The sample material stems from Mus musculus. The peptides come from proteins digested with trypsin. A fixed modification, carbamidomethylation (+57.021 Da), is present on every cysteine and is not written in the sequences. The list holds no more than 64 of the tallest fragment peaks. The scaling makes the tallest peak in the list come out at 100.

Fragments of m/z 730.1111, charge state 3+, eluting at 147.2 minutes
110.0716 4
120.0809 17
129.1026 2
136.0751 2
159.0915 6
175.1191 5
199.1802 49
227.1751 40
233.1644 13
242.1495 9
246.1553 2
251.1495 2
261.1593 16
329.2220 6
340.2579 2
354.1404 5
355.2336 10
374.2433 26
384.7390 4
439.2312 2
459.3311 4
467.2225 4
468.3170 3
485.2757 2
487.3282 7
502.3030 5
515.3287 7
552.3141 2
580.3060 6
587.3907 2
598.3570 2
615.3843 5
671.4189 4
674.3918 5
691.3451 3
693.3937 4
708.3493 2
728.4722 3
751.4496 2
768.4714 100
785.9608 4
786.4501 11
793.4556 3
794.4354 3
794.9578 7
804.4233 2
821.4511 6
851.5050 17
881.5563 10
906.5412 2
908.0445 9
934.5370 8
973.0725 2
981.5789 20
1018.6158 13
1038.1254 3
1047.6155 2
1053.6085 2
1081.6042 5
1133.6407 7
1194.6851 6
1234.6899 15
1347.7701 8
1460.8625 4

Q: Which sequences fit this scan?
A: ILFLLQLLTDHIPGVGLVAR
Probability: 99%

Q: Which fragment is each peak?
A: 110.07: immonium H | 120.08: immonium F | 175.12: y1 | 199.18: a2 | 227.18: b2 | 233.16: internal-LF-28 | 242.15: internal-LQ | 246.16: y2 | 251.15: internal-HI | 261.16: internal-LF | 354.14: internal-TDH | 355.23: internal-LLQ | 374.24: b3 | 384.74: y8^2 | 459.33: a4 | 467.22: internal-LTDH | 468.32: internal-LLQL | 487.33: b4 | 502.30: internal-FLLQ | 515.33: y5 | 671.42: y7 | 674.39: y13^2 | 728.47: b6 | 751.45: y8-17 | 768.47: y8 | 785.96: y15-18^2 | 786.45: y15-17^2 | 794.96: y15^2 | 851.51: y16^2 | 881.56: y9 | 908.04: y17^2 | 973.07: y18-17^2 | 981.58: y18^2 | 1018.62: y10 | 1038.13: y19^2 | 1133.64: y11 | 1234.69: y12 | 1347.77: y13 | 1460.86: y14

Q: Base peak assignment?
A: m/z: 768.4714 | Ion: y8 | Description: the last 8 residues (PGVGLVAR), charge 1+

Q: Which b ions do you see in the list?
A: b2, b3, b4 and b6.